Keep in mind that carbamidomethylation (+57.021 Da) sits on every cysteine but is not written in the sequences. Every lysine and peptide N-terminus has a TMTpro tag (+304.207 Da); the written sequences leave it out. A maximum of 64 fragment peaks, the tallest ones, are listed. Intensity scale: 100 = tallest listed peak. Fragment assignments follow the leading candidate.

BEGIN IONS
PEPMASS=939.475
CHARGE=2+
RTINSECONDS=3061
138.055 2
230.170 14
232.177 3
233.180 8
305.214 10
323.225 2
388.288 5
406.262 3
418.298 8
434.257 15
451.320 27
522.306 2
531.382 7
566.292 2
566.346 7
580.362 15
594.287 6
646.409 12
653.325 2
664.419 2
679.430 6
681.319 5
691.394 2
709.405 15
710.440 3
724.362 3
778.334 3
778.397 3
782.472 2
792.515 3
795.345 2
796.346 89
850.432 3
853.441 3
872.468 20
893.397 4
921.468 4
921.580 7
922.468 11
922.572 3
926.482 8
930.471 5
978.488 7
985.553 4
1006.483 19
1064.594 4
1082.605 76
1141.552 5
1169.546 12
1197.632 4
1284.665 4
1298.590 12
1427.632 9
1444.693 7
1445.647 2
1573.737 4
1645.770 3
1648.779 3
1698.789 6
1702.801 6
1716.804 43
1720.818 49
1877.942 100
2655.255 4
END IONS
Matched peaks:
| m/z | ion |
|---|---|
| 451.320 | y1 +K |
| 580.362 | y2 +E |
| 709.405 | y3 +E |
| 872.468 | y4 +Y |
| 985.553 | y5 +L |
| 1082.605 | y6 +P |
| 1197.632 | y7 +D |
| 1284.665 | y8 +S |
| 1444.693 | y9 +C |
| 434.257 | b1 +E |
| 594.287 | b2 +C |
| 681.319 | b3 +S |
| 796.346 | b4 +D |
| 893.397 | b5 +P |
| 1006.483 | b6 +L |
| 1169.546 | b7 +Y |
| 1298.590 | b8 +E |
| 1427.632 | b9 +E |
| 691.394 | y3-H2O |
| 1064.594 | y6-H2O |
| 778.334 | b4-H2O |
| 406.262 | a1 |
| 566.292 | a2 |
| 653.325 | a3 |
| 978.488 | a6 |
| 1141.552 | a7 |
| 930.471 | parent-H2O^2+ |
| 1877.942 | parent |
| 305.214 | intact tag |
Interpretation: ECSDPLYEEK, probability 99%
Mods: only the fixed ones
Formula: C69[13C]14H130N14[15N]4O28S
Calculated monoisotopic mass: 1876.9374 Da
Explained intensity: 66%
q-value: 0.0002
Stretches of unproven order: none

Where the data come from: Biological source: Rattus norvegicus. Conditions of this sample: material: hippocampus; time: aged (70 weeks old at start); tmt mix: ethanol gavage and water gavage rats; fraction: 10. The peptides come from proteins digested with trypsin. These spectra were measured on Q Exactive HF.